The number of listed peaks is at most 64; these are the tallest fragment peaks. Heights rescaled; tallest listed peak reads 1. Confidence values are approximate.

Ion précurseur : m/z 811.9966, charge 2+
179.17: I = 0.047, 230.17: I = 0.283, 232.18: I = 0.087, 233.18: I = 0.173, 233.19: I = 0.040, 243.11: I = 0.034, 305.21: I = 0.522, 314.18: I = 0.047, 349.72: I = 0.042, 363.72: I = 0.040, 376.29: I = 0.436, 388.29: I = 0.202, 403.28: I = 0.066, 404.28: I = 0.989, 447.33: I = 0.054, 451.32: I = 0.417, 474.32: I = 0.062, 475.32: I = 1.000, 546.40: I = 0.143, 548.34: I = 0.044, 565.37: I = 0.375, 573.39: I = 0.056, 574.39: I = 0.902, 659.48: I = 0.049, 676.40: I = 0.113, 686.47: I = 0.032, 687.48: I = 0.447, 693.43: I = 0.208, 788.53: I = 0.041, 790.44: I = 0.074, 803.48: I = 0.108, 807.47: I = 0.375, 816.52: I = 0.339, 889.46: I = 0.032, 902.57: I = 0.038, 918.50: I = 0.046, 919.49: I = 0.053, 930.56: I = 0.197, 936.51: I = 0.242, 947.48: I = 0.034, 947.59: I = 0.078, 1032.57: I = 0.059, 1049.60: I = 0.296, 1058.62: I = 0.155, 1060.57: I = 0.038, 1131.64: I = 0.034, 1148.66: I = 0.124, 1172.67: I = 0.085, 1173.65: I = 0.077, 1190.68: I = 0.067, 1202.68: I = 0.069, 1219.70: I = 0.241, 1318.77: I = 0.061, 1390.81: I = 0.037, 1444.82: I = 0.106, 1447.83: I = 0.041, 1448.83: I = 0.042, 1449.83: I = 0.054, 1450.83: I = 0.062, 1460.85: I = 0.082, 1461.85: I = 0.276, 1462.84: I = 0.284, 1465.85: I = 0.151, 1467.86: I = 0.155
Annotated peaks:
- 451.32: y1
- 565.37: y2
- 693.43: y3
- 807.47: y4
- 936.51: y5
- 1049.60: y6
- 1148.66: y7
- 1219.70: y8
- 404.28: b1
- 475.32: b2
- 574.39: b3
- 687.48: b4
- 816.52: b5
- 930.56: b6
- 1058.62: b7
- 1172.67: b8
- 548.34: y2-NH3
- 676.40: y3-NH3
- 790.44: y4-NH3
- 918.50: y5-H2O
- 919.49: y5-NH3
- 1032.57: y6-NH3
- 1131.64: y7-NH3
- 1202.68: y8-NH3
- 376.29: a1
- 447.33: a2
- 546.40: a3
- 659.48: a4
- 788.53: a5
- 902.57: a6
- 803.48: prec-NH3++
- 243.11: NQ internal
- 305.21: intact tag
Best hit: (+304.21)-VAVLENQNK(+304.21), probability 0.99
Modifications: a TMTpro tag on the N-terminus and a TMTpro tag on K9; Monoisotopic mass: 1621.9649 Da; Mass error: +8.5 ppm; Explained intensity: 74%; Backbone bonds with an ion: 8 of 8; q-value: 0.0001; Measured neutral mass: 1621.979 Da; Residues whose order the peaks leave open: none

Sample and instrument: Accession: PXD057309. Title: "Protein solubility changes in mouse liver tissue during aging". Organism of origin: Mus musculus. Sample conditions: run type: fraction series; material: liver; fraction: 48. Proteolytic enzyme: trypsin. Recorded with HCD fragmentation (instrument: Orbitrap Exploris 480).